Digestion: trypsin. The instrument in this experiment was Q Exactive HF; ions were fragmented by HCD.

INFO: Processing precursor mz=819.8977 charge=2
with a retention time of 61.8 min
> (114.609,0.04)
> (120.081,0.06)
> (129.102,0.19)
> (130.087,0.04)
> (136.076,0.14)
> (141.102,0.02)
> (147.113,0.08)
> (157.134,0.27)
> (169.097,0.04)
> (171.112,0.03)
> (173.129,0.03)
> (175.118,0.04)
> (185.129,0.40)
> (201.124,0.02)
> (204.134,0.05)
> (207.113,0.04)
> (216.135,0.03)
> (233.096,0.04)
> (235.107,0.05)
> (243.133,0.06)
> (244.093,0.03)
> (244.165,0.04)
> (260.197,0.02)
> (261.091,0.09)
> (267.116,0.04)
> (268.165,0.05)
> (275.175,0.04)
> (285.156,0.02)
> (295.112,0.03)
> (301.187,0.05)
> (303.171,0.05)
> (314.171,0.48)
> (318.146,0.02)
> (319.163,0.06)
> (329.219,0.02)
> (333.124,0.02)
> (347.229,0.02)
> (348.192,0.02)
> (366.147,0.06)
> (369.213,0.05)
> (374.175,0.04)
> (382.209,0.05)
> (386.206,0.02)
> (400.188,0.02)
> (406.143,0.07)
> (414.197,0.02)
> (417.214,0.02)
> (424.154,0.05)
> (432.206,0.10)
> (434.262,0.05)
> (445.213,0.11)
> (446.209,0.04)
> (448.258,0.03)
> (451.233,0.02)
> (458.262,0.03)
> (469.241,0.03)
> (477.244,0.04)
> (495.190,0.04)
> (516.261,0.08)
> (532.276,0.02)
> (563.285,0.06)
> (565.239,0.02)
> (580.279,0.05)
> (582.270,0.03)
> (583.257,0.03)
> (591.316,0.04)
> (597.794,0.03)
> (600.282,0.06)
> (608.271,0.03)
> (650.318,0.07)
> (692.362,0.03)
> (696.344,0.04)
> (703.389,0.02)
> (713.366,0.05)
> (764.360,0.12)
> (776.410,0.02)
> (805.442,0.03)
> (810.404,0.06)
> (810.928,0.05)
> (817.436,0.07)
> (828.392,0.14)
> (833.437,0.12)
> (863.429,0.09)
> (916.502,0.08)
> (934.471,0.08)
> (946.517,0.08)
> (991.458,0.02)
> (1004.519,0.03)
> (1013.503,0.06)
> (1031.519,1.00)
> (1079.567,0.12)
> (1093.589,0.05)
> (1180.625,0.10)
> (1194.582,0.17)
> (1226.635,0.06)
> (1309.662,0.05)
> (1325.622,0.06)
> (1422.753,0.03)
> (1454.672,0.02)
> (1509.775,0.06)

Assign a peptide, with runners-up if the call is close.
  ALEMYPAVNSMIDGK (prob. 99%)

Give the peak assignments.
y1 147.113, y2 204.134, y3 319.163, y5 563.285, y6 650.318, y7 764.360, y8 863.429, y9 934.471, y10 1031.519, y10++ 516.261, y11 1194.582, y11++ 597.794, y12 1325.622, y13 1454.672, b2 185.129, b3 314.171, b4 445.213, b5 608.271, y1-H2O 129.102, y1-NH3 130.087, y10-H2O 1013.503, a2 157.134, a4 417.214, a5 580.279, internal PA-CO 141.102, internal PA 169.097, internal AV 171.112, internal EM-CO 233.096, internal LE 243.133, internal EM 261.091, internal MY-CO 267.116, internal PAV 268.165, internal AVN 285.156, internal MY 295.112, internal NSM 333.124, internal LEM 374.175, internal PAVN 382.209, internal EMY-H2O 406.143, internal EMY 424.154, internal NSMI 446.209, internal PAVNS 469.241, internal PAVNSM 600.282, immonium Y 136.076
Likely also present: KSLESFLGNVESSLK [z=2] - b2 216.135, y2 260.197, b3 329.219, y3 347.229, y4 434.262, b4 458.262, b6 692.362, y7 776.410, b7 805.442, y8 833.437, y9 946.517, y10 1093.589, y11 1180.625, y12 1309.662, y13 1422.753, y14 1509.775